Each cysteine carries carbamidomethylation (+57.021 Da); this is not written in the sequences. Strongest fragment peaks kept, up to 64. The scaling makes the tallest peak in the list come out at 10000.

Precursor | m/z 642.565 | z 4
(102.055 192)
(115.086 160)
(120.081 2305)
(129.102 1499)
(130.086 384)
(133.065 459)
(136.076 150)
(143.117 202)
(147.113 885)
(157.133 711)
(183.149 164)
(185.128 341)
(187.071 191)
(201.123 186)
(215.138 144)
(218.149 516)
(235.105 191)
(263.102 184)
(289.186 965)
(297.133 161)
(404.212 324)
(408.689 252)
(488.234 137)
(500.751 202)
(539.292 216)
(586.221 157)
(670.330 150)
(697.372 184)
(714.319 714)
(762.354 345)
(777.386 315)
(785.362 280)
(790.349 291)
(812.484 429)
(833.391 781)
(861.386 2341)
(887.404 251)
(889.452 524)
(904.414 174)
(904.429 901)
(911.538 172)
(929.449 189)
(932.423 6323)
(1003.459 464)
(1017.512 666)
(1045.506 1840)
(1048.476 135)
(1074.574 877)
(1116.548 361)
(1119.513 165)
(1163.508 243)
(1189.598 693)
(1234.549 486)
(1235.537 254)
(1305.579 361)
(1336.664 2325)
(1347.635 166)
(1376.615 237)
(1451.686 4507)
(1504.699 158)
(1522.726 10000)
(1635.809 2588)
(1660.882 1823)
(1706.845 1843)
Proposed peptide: FKDHDFAAIADFDMVRNAVDAAK (almost certain, 99%)
Modified residues: none | Formula: C114H171N31O35S | Calculated monoisotopic mass: 2566.2275 Da | Bonds covered: 12 of 22 | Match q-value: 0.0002 | Source protein: Purine nucleoside phosphorylase DeoD-type (deoD, P0ABP9) | Residues: 121-143 | Species: Escherichia coli | Precursor neutral mass: 2566.231 Da | Residues whose order the peaks leave open: F1-F6, M14-V19
Fragment ions: 120.081 is imm. F, 129.102 is y1-H2O, 130.086 is y1-NH3, 147.113 is y1, 157.133 is internal AI-CO, 185.128 is internal AI, 187.071 is internal AD, 201.123 is y2-NH3, 218.149 is y2, 263.102 is internal DF, 289.186 is y3, 404.212 is y4, 762.354 is a6, 790.349 is b6, 833.391 is a7, 861.386 is b7, 889.452 is y17(2+), 904.429 is a8, 932.423 is b8, 1017.512 is a9, 1045.506 is b9, 1074.574 is y10, 1116.548 is b10, 1189.598 is y11, 1336.664 is y12, 1451.686 is y13, 1522.726 is y14, 1635.809 is y15, 1706.845 is y16

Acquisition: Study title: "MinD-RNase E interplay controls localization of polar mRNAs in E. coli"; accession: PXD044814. Material from Escherichia coli was analysed. Recorded for this sample: strain: chi1488 (minicell-producing); material: minicells (cell poles); extract: anti-GFP pull-down of MS2-GFP-bound RNA, on-bead tryptic digest. The protease here was trypsin. Mass spectrometer: Q Exactive Plus. The peak lists were processed by MaxQuant, which moves fragments of known charge to their 1+ m/z.